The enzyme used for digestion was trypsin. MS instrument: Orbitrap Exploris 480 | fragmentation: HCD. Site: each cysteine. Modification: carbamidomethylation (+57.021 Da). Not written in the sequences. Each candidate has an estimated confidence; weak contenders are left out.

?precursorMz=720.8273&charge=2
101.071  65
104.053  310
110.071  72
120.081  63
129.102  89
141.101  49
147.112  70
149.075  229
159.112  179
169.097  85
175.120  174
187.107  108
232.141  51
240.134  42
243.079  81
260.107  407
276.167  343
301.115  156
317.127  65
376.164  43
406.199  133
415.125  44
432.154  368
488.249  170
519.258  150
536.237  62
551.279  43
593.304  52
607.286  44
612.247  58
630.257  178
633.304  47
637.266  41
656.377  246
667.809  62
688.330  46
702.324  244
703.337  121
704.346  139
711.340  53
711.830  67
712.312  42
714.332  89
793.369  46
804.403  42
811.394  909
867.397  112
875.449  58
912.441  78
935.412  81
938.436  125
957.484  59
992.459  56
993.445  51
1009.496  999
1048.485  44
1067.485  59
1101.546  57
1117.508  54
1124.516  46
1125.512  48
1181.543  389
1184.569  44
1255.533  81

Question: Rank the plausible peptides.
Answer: MQGDPTPPEPDTR [0.99]

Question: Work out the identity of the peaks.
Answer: 1009.496 [y9], 811.394 [y7], 260.107 [b2], 1181.543 [y11], 432.154 [b4], 276.167 [y2], 104.053 [imm(M)], 630.257 [b6], 175.120 [y1], 488.249 [y4], 301.115 [internal QGD], 406.199 [y7²⁺], 714.332 [y6], 243.079 [b2-NH3], 912.441 [y8], 711.830 [parent-H2O²⁺], 317.127 [b3], 101.071 [imm(Q)], 536.237 [internal PPEPD], 612.247 [b6-H2O], 992.459 [y9-NH3], 1125.512 [y10 M+1], 1124.516 [y10], 793.369 [y7-H2O], 415.125 [b4-NH3], 712.312 [parent-NH3²⁺]
Probable co-eluting peptide: SVSTEAYANPQM(+15.99)K [z=2] - 147.112 [y1], 187.107 [b2], 519.258 [y4], 633.304 [y5], 867.397 [y7], 938.436 [y8], 1067.485 [y9]